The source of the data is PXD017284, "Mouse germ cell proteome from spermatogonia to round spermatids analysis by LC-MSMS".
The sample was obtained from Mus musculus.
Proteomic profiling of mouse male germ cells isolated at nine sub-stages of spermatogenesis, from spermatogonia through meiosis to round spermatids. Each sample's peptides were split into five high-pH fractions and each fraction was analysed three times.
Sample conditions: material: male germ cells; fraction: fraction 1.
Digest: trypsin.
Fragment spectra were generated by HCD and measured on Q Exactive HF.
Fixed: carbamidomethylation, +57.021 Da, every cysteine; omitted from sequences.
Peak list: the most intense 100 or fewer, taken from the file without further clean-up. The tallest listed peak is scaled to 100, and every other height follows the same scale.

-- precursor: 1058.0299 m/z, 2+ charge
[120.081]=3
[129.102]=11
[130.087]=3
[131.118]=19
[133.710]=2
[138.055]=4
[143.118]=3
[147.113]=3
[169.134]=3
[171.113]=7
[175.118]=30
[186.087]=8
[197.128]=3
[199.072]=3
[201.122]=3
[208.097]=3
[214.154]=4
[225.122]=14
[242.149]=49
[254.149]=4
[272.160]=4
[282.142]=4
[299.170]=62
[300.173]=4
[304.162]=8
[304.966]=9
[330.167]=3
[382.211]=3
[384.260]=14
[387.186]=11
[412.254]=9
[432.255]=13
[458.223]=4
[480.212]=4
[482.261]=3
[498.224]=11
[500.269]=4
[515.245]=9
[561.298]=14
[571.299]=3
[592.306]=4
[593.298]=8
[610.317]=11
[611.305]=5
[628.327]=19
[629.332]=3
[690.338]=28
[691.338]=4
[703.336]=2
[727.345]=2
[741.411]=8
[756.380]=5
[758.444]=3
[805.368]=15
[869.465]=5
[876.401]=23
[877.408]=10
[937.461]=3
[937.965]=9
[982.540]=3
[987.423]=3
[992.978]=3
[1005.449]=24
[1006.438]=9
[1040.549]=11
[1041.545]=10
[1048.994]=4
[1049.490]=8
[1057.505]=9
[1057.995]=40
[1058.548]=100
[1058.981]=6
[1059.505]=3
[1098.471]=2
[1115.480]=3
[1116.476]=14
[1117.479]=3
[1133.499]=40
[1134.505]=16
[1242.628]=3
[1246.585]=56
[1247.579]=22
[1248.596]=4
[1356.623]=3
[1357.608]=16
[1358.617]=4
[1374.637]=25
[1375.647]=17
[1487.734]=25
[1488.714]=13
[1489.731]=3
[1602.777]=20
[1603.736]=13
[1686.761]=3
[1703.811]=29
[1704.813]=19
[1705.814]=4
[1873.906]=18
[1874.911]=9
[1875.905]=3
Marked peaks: 175.118 [y1 +R] | 304.162 [y2 +E] | 432.255 [y3 +K] | 561.298 [y4 +E] | 690.338 [y5 +E] | 805.368 [y6 +D] | 876.401 [y7 +A] | 1005.449 [y8 +E] | 1133.499 [y9 +Q] | 1246.585 [y10 +L] | 1374.637 [y11 +Q] | 1487.734 [y12 +L] | 1703.811 [y14 +TD] | 1873.906 [y16 +GL] | 937.461 [y16^2] | 242.149 [b2 +IQ] | 299.170 [b3 +G] | 412.254 [b4 +L] | 628.327 [b6 +TD] | 741.411 [b7 +L] | 869.465 [b8 +Q] | 987.423 [y8-H2O] | 1115.480 [y9-H2O] | 1116.476 [y9-NH3] | 1356.623 [y11-H2O] | 1357.608 [y11-NH3] | 1686.761 [y14-NH3] | 992.978 [y17-NH3^2] | 225.122 [b2-NH3] | 282.142 [b3-NH3] | 610.317 [b6-H2O] | 611.305 [b6-NH3] | 214.154 [a2] | 384.260 [a4] | 143.118 [internal-GL-CO] | 171.113 [internal-GL] | 186.087 [internal-QG] | 254.149 [internal-GLT-H2O] | 272.160 [internal-GLT] | 330.167 [internal-LTD] | 387.186 [internal-EEK] | 458.223 [internal-TDLQ] | 300.173 [b3 13C] | 629.332 [b6 13C] | 691.338 [y5 13C] | 877.408 [y7 13C] | 1117.479 [y9-NH3 13C] | 1134.505 [y9 13C] | 1247.579 [y10 13C] | 1358.617 [y11-NH3 13C] | 1375.647 [y11 13C] | 1704.813 [y14 13C] | 1705.814 [y14 13C2] | 1874.911 [y16 13C] | 1875.905 [y16 13C2]
Shortlist:
1. IQGLTDLQLQEADEEKER | confident
PTMs: none
Chemical formula: C88H147N25O35
Mass error: -1.8 ppm
Matched intensity: 66%
Bond coverage: 15 of 17
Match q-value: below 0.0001
Protein's organism: Mus musculus